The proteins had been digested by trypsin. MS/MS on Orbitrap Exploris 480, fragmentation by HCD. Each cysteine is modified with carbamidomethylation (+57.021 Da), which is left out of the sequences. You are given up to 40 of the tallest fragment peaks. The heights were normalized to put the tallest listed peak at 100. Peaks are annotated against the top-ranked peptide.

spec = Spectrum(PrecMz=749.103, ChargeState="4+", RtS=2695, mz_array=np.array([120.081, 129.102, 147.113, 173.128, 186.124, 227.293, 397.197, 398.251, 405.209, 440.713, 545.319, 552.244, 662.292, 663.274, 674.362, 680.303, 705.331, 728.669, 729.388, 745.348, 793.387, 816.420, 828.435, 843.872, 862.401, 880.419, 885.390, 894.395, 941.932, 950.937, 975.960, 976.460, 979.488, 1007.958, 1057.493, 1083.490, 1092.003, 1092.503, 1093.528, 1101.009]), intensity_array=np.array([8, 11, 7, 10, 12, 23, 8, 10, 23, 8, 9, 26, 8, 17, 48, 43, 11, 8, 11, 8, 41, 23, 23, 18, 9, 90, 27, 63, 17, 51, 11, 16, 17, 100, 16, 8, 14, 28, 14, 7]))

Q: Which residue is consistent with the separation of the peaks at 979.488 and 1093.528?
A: The gap equals 114.040 and corresponds to asparagine (N), which has a residue mass of 114.043.

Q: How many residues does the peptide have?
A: Residue count: 26.

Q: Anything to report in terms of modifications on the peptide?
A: Yes, oxidation on M10 and oxidation on M22.

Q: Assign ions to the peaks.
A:
mz,ion
147.11,y1
405.21,y4
552.24,y5
680.30,y6
793.39,y7
397.20,y7^2
880.42,y8
440.71,y8^2
979.49,y9
1093.53,y10
1083.49,y19^2
398.25,b3
545.32,b4
674.36,b5
828.44,b7
843.87,b14^2
894.40,b15^2
950.94,b16^2
1007.96,b17^2
1057.49,b18^2
705.33,b18^3
1101.01,b19^2
129.10,y1-18
662.29,y6-18
663.27,y6-17
729.39,y7-64
816.42,y8-64
862.40,y8-18
885.39,b15-18^2
941.93,b16-18^2
1092.00,b19-18^2
1092.50,b19-17^2
120.08,immonium F

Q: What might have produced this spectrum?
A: RQIFEPGLGM[Oxidation]EHCDTLNVSLQM[Oxidation]GSNK
Posterior probability: 99%

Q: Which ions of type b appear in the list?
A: b3, b4, b5, b7, b14, b15, b16, b17, b18 and b19.